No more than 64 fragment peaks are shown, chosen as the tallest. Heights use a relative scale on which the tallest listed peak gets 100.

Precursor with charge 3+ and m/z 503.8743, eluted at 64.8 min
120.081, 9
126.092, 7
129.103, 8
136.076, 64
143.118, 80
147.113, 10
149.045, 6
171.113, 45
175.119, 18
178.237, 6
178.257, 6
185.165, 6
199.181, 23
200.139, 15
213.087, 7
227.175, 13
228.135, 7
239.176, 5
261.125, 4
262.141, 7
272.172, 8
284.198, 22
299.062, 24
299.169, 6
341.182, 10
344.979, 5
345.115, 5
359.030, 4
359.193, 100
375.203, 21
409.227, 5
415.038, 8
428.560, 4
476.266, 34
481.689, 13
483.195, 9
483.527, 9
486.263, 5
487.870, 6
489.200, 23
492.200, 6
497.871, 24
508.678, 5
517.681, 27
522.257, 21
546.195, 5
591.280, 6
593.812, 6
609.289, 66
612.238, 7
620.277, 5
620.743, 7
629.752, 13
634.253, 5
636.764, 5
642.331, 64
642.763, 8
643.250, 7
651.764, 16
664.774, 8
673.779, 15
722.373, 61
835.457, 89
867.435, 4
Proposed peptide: YGTGQSTWDGIMR and a calcium ion in place of two protons (+37.947 Da), position not fixed by the fragments
Confidence: 0.25
Other candidates: other (0.75)
Peak assignments:
120.081, 9 unknown
126.092, 7 unknown
129.103, 8 unknown
136.076, 64 imm. Y
143.118, 80 unknown
147.113, 10 unknown
149.045, 6 unknown
171.113, 45 unknown
175.119, 18 y(1)
178.237, 6 unknown
178.257, 6 unknown
185.165, 6 unknown
199.181, 23 unknown
200.139, 15 unknown
213.087, 7 unknown
227.175, 13 unknown
228.135, 7 unknown
239.176, 5 unknown
261.125, 4 unknown
262.141, 7 unknown
272.172, 8 unknown
284.198, 22 unknown
299.062, 24 unknown
299.169, 6 unknown
341.182, 10 unknown
344.979, 5 unknown
345.115, 5 unknown
359.030, 4 unknown
359.193, 100 unknown
375.203, 21 unknown
409.227, 5 unknown
415.038, 8 unknown
428.560, 4 unknown
476.266, 34 y(4)
481.689, 13 unknown
483.195, 9 unknown
483.527, 9 unknown
486.263, 5 unknown
487.870, 6 unknown
489.200, 23 b(5)-H2O
492.200, 6 unknown
497.871, 24 precursor-H2O^3
508.678, 5 unknown
517.681, 27 unknown
522.257, 21 unknown
546.195, 5 unknown
591.280, 6 unknown
593.812, 6 unknown
609.289, 66 unknown
612.238, 7 unknown
620.277, 5 unknown
620.743, 7 unknown
629.752, 13 unknown
634.253, 5 unknown
636.764, 5 y(11)-NH3^2
642.331, 64 unknown
642.763, 8 unknown
643.250, 7 unknown
651.764, 16 unknown
664.774, 8 y(12)-H2O^2
673.779, 15 y(12)^2
722.373, 61 unknown
835.457, 89 unknown
867.435, 4 unknown

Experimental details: Sample source (organism): Moorella thermoacetica ATCC 39073. Sample conditions: strain: ATCC 39073. Digestion enzyme: trypsin. Run on Orbitrap Fusion Lumos, fragmented with HCD.